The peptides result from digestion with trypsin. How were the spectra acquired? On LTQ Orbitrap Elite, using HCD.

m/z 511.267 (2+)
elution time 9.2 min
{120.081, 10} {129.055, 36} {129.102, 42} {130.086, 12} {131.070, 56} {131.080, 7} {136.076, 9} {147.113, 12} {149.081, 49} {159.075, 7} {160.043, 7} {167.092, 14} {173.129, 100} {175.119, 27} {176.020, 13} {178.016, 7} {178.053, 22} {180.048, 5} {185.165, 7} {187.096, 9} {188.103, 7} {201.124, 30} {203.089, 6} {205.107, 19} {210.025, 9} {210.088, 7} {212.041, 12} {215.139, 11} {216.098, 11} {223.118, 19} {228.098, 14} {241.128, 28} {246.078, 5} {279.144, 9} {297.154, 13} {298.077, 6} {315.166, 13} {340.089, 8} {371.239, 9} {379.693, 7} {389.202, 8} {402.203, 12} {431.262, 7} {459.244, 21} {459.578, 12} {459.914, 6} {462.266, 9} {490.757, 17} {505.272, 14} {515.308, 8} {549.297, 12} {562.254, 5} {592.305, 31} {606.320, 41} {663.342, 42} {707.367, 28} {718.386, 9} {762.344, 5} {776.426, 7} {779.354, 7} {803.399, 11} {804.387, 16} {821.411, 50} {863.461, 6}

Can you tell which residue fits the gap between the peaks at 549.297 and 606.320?
A gap of 57.023 fits glycine (G), residue mass 57.021.

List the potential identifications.
SLNTGSSSIR (99%)

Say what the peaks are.
175.119,y1
462.266,y4
549.297,y5
606.320,y6
707.367,y7
821.411,y8
201.124,b2
315.166,b3
803.399,y8-H2O
804.387,y8-NH3
402.203,y8-H2O++
297.154,b3-H2O
173.129,a2

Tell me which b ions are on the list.
b2 and b3.

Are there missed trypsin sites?
No, none.